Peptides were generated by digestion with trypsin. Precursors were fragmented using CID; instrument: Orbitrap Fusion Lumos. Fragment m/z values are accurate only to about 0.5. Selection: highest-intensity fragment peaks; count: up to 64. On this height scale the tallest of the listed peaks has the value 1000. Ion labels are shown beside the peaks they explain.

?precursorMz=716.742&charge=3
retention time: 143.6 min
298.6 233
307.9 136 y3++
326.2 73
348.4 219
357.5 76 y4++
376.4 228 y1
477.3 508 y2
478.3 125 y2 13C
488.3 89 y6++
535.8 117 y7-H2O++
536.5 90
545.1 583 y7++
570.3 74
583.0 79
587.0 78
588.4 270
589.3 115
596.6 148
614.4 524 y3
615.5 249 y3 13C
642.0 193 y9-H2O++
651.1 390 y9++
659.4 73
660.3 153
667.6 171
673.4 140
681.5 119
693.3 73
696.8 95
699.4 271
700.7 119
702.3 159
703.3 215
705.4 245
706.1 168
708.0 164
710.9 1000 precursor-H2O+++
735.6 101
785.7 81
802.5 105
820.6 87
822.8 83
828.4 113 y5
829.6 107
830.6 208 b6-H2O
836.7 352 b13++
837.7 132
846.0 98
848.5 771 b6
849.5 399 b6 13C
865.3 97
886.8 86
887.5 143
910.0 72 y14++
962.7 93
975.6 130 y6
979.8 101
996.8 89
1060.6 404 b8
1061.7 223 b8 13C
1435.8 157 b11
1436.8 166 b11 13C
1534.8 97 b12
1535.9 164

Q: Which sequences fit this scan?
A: [+229.1629]-TIFGSIPDIFDVHTK[+229.1629], probability 0.99

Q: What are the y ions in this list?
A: y1, y2, y3, y4, y5, y6, y7, y9 and y14.